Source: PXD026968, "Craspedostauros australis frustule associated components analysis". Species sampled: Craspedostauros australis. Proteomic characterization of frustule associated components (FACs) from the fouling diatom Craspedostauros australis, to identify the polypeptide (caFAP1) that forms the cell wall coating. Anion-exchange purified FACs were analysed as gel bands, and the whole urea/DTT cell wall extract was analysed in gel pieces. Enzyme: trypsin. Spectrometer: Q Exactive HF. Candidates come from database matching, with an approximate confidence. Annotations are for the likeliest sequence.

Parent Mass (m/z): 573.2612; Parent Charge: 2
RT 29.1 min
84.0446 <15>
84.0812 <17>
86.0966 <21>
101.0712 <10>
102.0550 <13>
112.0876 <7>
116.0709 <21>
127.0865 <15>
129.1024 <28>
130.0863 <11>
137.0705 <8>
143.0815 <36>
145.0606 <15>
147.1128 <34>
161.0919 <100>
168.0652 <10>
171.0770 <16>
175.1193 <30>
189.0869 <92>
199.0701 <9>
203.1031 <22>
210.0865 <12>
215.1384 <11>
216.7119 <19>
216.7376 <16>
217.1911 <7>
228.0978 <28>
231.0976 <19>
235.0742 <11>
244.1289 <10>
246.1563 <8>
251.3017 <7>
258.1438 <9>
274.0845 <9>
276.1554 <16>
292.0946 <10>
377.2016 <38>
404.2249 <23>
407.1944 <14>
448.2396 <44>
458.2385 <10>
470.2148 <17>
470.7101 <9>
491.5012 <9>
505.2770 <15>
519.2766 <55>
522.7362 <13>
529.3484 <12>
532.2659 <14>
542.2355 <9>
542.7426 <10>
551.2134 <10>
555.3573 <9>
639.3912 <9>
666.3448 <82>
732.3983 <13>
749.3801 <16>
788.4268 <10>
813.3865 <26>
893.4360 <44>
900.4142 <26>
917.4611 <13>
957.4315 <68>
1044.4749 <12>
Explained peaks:
m/z 147.1128: y1 +K
m/z 276.1554: y2 +E
m/z 377.2016: y3 +T
m/z 448.2396: y4 +A
m/z 519.2766: y5 +A
m/z 666.3448: y6 +F
m/z 813.3865: y7 +M[+15.9949]
m/z 407.1944: y7(2+)
m/z 900.4142: y8 +S
m/z 957.4315: y9 +G
m/z 1044.4749: y10 +S
m/z 522.7362: y10(2+)
m/z 189.0869: b2 +TS
m/z 129.1024: y1-18
m/z 130.0863: y1-17
m/z 258.1438: y2-18
m/z 749.3801: y7-64
m/z 893.4360: y9-64
m/z 470.2148: y9-18(2+)
m/z 470.7101: y9-17(2+)
m/z 171.0770: b2-18
m/z 228.0978: b3-18
m/z 161.0919: a2
m/z 143.0815: AA internal
m/z 145.0606: SG internal
m/z 203.1031: TE-28 internal
m/z 231.0976: TE internal
m/z 235.0742: SM[+15.9949] internal
m/z 244.1289: AAT internal
m/z 274.0845: GSM[+15.9949]-18 internal
m/z 292.0946: GSM[+15.9949] internal
m/z 84.0446: imm. E-18
m/z 84.0812: imm. K-17
m/z 102.0550: imm. E
What it could be: {"TSGSM[+15.9949]FAATEK": 0.99}
Elemental formula: C47H76N12O19S
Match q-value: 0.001
Source protein: Uncharacterized protein (CAUS1442_LOCUS8362, A0A7R9WVT8)
Location: 117-127
Taxon: Craspedostauros australis